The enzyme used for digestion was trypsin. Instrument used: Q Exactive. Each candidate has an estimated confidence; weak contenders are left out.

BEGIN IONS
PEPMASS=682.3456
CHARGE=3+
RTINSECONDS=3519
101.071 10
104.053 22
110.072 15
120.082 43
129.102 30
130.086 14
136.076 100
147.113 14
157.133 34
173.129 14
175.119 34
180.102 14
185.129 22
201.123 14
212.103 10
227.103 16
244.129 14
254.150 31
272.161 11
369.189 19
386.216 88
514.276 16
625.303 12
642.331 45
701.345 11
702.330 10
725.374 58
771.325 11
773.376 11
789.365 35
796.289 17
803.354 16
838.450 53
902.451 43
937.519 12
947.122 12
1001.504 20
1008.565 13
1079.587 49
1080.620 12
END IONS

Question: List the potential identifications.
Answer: IASLMDDGVAAVIM[+15.9949]QQPNR
P(correct): 99%
Competing matches: -

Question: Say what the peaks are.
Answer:
m/z 101.071: Q immonium
m/z 104.053: M immonium
m/z 157.133: a(2)
m/z 173.129: int(SL-CO)
m/z 175.119: y(1)
m/z 185.129: b(2)
m/z 201.123: int(SL)
m/z 212.103: int(PN)
m/z 254.150: b(3)-H2O
m/z 272.161: b(3)
m/z 369.189: y(3)-NH3
m/z 386.216: y(3)
m/z 514.276: y(4)
m/z 625.303: y(5)-NH3
m/z 642.331: y(5)
m/z 725.374: y(6)-CH4SO
m/z 789.365: y(6)
m/z 803.354: b(8)
m/z 838.450: y(7)-CH4SO
m/z 902.451: y(7)
m/z 937.519: y(8)-CH4SO
m/z 1001.504: y(8)
m/z 1008.565: y(9)-CH4SO

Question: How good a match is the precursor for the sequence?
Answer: Using the theoretical m/z of 682.3433, one obtains an error of +3.3 ppm.